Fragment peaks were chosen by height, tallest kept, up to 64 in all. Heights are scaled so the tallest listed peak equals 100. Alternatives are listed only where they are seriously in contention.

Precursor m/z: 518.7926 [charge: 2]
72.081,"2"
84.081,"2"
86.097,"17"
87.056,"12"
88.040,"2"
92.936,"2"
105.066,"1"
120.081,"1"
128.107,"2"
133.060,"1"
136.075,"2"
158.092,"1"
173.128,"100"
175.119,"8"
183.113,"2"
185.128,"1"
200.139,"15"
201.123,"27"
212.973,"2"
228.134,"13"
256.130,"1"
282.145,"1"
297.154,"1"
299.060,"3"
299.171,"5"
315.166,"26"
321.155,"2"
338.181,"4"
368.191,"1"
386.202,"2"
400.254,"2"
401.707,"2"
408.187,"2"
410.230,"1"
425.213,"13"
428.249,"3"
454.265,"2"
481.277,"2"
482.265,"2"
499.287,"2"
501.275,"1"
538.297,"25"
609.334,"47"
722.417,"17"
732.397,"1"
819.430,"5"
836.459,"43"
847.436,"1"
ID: SINLALSYR
Confidence: 99%
Mods: none
Calculated mass: 1035.5713 Da
Matched intensity: 92%
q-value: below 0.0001
Protein's organism: Bos taurus
Residues whose order the peaks leave open: S1-I2
Fragment annotation: 175.119 y1, 338.181 y2, 425.213 y3, 538.297 y4, 609.334 y5, 722.417 y6, 836.459 y7, 201.123 b2, 315.166 b3, 428.249 b4, 499.287 b5, 158.092 y1-NH3, 321.155 y2-NH3, 408.187 y3-NH3, 819.430 y7-NH3, 183.113 b2-H2O, 297.154 b3-H2O, 481.277 b5-H2O, 173.128 a2, 400.254 a4, 185.128 internal LA, 200.139 internal IN-CO, 228.134 internal IN, 299.171 internal NLA, 86.097 L/I immonium, 87.056 N immonium, 136.075 Y immonium

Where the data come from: Species sampled: Bos taurus. The sample: strain: German Holstein; material: kidney cortex and medulla; medium: total mixed ration, 15% crude protein. Digestion was done with trypsin. Mass spectrometer used: Q Exactive HF.